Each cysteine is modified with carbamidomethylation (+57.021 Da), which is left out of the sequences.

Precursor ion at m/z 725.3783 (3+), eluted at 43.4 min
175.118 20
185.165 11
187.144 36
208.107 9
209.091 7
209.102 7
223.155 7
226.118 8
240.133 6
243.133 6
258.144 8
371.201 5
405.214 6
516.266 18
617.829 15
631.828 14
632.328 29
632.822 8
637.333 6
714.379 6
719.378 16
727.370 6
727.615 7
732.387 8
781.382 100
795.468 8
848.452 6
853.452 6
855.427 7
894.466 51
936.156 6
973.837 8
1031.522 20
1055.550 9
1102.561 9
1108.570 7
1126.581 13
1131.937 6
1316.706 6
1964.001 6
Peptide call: QPLDEKFTLAHIGSFLSDR
Reliability: almost certain
Mods: none | Error: -1.7 ppm | Backbone bonds with an ion: 8 of 18 | Source protein: Alpha-glycosyltransferase-like protein Glycosyltransferase family 4 (Fjoh_2425, A5FH65) | Protein positions: 241-259
Annotated peaks:
175.118 20 y1
185.165 11 unknown
187.144 36 unknown
208.107 9 b2-H2O
209.091 7 b2-NH3
209.102 7 internal AH
223.155 7 unknown
226.118 8 b2
240.133 6 internal EK-H2O
243.133 6 unknown
258.144 8 internal EK
371.201 5 unknown
405.214 6 internal EKF
516.266 18 y9^2
617.829 15 unknown
631.828 14 b11-H2O^2
632.328 29 unknown
632.822 8 unknown
637.333 6 y5
714.379 6 unknown
719.378 16 precursor-H2O^3
727.370 6 unknown
727.615 7 unknown
732.387 8 y13^2
781.382 100 y7
795.468 8 unknown
848.452 6 unknown
853.452 6 unknown
855.427 7 unknown
894.466 51 y8
936.156 6 unknown
973.837 8 unknown
1031.522 20 y9
1055.550 9 unknown
1102.561 9 y10
1108.570 7 unknown
1126.581 13 b10-NH3
1131.937 6 unknown
1316.706 6 unknown
1964.001 6 unknown

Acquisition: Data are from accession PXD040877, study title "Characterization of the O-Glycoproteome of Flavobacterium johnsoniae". Species: Flavobacterium johnsoniae UW101. Recorded for this sample: strain: UW101; extract: SDS-PAGE gel bands, trypsin digest. The peptides result from digestion with trypsin. Instrument of acquisition: Orbitrap Fusion Lumos.